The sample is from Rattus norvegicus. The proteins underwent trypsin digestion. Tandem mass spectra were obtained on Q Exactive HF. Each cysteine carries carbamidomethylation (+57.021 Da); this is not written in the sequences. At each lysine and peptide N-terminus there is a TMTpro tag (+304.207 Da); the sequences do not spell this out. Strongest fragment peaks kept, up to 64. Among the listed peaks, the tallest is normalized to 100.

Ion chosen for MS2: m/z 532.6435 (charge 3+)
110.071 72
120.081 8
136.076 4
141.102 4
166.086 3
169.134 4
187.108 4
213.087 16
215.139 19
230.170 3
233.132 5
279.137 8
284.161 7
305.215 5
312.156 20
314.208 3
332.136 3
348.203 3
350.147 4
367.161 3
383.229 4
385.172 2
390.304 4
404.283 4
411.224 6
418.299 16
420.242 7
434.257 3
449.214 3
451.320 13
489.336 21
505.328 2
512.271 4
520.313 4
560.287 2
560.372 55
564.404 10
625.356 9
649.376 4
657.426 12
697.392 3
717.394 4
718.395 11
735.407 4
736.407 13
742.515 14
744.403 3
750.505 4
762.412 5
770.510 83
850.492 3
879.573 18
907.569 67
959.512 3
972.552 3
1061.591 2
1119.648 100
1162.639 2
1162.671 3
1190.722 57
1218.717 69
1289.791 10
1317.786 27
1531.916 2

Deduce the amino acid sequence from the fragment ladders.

For the precursor at m/z 532.6435 in charge state 3+, the neutral mass is 1594.909 Da.

Beginning at a proton (1.007), read the b ions from the N-terminus:
b1 418.299: +417.292 = L/I with the terminal +304.21
b2 489.336: +71.037 = A
b3 560.372: +71.036 = A
b4 657.426: +97.054 = P
b5 770.510: +113.084 = L/I
b6 907.569: +137.059 = H
b8 1119.648: +212.079 = perhaps D + P (order unknown)
b9 1218.717: +99.069 = V
b10 1317.786: +99.069 = V
Subtracting water and the last b ion from MH+: 260.12 = perhaps L/I + M(+15.99), or P + Y (order unknown)

That gives LAAPLH[212.079 Da]VV[260.12 Da]; these steps do not settle the rest. Leu and Ile weigh the same, so both are written L.

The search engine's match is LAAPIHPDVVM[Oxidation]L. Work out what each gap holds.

212.079: PD, 212.080 by calculation
260.12: M[Oxidation]L, 260.119 by calculation
Peptide mass: 1594.908 Da (calculated).

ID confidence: 99%
What each peak is:
Imm-H: 110.071
internal PD: 213.087
y2-64: 215.139
y2: 279.137
cleaved tag: 305.215
internal PDV: 312.156
y3-64: 314.208
internal PIH: 348.203
internal HPD: 350.147
a1: 390.304
internal PDVV: 411.224
b1: 418.299
internal HPDV: 449.214
b2: 489.336
internal PIHPD: 560.287
b3: 560.372
y6-64: 625.356
b4: 657.426
a5: 742.515
y7-64: 762.412
b5: 770.510
a6: 879.573
b6: 907.569
y9-64: 972.552
b8: 1119.648
a9: 1190.722
b9: 1218.717
a10: 1289.791
b10: 1317.786